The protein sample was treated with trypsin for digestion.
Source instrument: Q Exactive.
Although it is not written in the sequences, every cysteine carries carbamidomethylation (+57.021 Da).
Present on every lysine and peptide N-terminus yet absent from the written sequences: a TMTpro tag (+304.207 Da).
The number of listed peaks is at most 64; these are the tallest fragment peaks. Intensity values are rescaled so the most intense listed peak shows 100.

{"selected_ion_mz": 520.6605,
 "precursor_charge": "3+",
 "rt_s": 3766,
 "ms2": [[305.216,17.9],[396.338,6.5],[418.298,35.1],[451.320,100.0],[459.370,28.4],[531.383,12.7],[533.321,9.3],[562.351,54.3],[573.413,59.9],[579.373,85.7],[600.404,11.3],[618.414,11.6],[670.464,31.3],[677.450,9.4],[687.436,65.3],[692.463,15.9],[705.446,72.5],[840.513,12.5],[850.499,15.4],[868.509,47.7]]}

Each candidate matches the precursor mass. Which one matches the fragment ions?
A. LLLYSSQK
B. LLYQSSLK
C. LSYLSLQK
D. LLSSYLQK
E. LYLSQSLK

The answer is D.

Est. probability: 99%
Labelled peaks:
305.216 cleaved tag
418.298 b1
451.320 y1
531.383 b2
562.351 y2-NH3
579.373 y2
600.404 b3-H2O
618.414 b3
677.450 a4
687.436 b4-H2O
692.463 y3
705.446 b4
840.513 a5
850.499 b5-H2O
868.509 b5